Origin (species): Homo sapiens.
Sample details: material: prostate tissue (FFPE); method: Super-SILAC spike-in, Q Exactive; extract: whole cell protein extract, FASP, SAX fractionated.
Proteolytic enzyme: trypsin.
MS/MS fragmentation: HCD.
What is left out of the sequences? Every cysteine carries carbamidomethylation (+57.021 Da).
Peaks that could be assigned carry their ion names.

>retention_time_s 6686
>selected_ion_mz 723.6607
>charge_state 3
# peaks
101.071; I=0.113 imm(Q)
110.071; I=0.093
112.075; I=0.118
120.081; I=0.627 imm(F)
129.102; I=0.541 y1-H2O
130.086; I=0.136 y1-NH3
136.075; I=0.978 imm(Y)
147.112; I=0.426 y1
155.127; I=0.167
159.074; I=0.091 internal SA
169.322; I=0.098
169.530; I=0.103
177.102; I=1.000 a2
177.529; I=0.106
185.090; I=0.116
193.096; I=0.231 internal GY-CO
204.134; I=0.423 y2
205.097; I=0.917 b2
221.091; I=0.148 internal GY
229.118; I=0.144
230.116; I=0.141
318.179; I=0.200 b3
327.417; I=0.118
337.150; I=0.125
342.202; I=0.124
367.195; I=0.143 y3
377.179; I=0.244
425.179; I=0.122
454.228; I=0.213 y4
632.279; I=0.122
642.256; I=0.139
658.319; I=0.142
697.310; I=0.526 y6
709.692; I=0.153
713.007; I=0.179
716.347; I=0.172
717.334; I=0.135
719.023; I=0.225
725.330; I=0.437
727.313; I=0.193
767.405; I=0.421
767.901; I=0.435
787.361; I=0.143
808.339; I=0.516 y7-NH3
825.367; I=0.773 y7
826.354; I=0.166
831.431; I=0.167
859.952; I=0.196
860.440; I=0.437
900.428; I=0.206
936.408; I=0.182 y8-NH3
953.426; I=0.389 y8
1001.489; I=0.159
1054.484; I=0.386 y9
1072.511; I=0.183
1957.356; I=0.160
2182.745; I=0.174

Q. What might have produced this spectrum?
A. GFLGSGYSSSATTQQENSYGK
Confidence: confident